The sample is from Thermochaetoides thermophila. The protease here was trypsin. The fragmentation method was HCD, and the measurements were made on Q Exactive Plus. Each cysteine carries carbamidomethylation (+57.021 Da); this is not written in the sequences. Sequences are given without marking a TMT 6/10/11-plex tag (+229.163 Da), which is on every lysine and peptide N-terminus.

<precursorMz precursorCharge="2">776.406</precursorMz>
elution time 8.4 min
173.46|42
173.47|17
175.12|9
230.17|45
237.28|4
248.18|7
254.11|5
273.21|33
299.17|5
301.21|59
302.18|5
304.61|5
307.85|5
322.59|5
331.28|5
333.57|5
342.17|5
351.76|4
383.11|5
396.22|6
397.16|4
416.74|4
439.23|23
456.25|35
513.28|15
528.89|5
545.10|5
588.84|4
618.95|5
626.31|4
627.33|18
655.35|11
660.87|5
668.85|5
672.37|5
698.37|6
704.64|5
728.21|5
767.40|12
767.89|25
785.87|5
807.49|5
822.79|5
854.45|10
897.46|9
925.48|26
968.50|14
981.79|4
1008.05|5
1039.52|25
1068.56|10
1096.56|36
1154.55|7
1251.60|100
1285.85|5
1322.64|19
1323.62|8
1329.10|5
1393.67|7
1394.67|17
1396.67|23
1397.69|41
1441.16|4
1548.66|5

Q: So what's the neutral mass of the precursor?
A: A neutral mass of 1550.797 Da follows from (m/z − 1.00728) × 2.

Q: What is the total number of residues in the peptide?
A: It contains 13 residues.

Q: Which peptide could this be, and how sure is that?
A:
  APN[Deamidated]NAAQAQPPSR	0.99

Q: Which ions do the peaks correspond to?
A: 175.12 is y1 | 456.25 is y4 | 655.35 is y6 | 854.45 is y8 | 925.48 is y9 | 1039.52 is y10 | 1154.55 is y11 | 1251.60 is y12 | 626.31 is y12 2+ | 301.21 is b1 | 513.28 is b3 | 627.33 is b4 | 698.37 is b5 | 897.46 is b7 | 968.50 is b8 | 1096.56 is b9 | 342.17 is y3-NH3 | 439.23 is y4-NH3 | 273.21 is a1 | 1068.56 is a9 | 767.40 is precursor-H2O 2+ | 767.89 is precursor-NH3 2+ | 230.17 is tag ion

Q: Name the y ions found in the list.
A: y1, y4, y6, y8, y9, y10, y11 and y12.

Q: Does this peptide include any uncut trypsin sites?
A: It has none.

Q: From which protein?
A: non-specific serine/threonine protein kinase (CTHT_0023350, G0S4S4, Chaetomium thermophilum), residues 475 to 487.

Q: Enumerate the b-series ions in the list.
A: b1, b3, b4, b5, b7, b8 and b9.